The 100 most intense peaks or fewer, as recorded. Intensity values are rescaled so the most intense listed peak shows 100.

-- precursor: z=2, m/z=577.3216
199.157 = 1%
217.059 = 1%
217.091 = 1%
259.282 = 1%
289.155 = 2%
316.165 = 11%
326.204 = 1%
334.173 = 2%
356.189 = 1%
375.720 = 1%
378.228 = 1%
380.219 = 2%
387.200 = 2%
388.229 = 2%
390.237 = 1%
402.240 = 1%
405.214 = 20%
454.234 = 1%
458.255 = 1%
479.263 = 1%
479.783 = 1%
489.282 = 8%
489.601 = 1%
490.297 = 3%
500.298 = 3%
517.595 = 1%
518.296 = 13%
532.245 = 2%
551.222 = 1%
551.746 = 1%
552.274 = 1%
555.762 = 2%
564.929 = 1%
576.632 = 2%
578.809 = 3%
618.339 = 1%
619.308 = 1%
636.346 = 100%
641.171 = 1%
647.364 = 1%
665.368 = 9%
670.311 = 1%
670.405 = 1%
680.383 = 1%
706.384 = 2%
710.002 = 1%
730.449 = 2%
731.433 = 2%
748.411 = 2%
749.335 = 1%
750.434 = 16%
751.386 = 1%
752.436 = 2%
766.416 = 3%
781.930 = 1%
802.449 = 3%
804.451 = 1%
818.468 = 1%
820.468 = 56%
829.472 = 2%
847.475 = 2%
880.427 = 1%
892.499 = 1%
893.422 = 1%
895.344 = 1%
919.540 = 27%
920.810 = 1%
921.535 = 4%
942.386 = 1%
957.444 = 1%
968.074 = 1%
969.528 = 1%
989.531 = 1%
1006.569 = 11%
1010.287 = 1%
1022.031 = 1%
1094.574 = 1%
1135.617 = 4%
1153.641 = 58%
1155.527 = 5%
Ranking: {"FSVAIFTVNR": "99%"}
Mods: none
Elemental formula: C54H84N14O14
Calculated mass: 1152.6291 Da
Precursor mass error: -0.4 ppm
Matched intensity: 77%
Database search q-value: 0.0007
Precursor neutral mass: 1152.629 Da
Fragment matches:
- 316.165: b3-18
- 334.173: b3
- 387.200: b4-18
- 388.229: y3
- 405.214: b4
- 489.282: y4
- 518.296: b5
- 618.339: y5-18
- 636.346: y5
- 647.364: b6-18
- 665.368: b6
- 731.433: y6-18
- 748.411: b7-18
- 766.416: b7
- 802.449: y7-18
- 820.468: y7
- 847.475: b8-18
- 919.540: y8
- 989.531: y9-17
- 1006.569: y9
- 1153.641: precursor

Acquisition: The biological source of the sample is Mus musculus. Experimental condition: material: kidney. Proteolysis was carried out with trypsin. The instrument used was timsTOF Pro. Multiply charged fragments may be listed at their singly charged m/z, since the data were charge-deconvoluted.